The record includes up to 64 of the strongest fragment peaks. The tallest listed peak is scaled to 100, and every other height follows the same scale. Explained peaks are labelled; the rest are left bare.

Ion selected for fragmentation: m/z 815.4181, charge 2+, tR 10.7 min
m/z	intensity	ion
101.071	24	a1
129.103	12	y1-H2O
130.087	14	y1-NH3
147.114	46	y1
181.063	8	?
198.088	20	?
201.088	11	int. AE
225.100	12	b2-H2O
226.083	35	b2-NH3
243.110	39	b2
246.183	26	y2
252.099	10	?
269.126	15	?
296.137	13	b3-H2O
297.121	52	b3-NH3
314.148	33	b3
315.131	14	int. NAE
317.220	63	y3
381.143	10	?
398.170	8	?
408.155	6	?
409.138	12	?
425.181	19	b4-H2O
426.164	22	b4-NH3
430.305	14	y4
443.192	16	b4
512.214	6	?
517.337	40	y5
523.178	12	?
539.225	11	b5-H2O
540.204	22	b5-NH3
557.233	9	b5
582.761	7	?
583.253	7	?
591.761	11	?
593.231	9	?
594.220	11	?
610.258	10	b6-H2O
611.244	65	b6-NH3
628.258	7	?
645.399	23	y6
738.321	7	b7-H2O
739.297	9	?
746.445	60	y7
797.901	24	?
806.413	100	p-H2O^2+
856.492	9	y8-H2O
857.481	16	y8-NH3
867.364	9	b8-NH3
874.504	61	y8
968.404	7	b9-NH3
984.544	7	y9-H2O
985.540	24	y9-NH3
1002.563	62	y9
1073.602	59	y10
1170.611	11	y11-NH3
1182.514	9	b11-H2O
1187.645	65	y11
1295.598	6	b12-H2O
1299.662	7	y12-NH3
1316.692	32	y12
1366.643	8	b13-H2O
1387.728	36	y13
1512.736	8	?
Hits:
#1 QNAENAQQTQSIAVK | 0.99
Modifications: none; Elemental formula: C66H112N22O26; Theoretical neutral mass: 1628.8118 Da; Intensity explained: 86%; Cleavages seen: 13 of 14; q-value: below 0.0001; Precursor neutral mass: 1628.822 Da; Stretches of unproven order: Q1-N2

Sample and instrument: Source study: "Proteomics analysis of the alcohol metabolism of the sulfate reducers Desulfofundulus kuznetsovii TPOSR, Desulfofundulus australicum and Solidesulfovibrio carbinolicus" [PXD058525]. Experimental condition: material: cells; genotype: wild type; treatment: electron donor: ethanol; dose: 20 mM; medium: sulfate basal medium with cobalt and vitamin B12; time: mid-exponential phase. Proteolysis: trypsin. MS2 spectra: HCD, acquired on Orbitrap Exploris 480.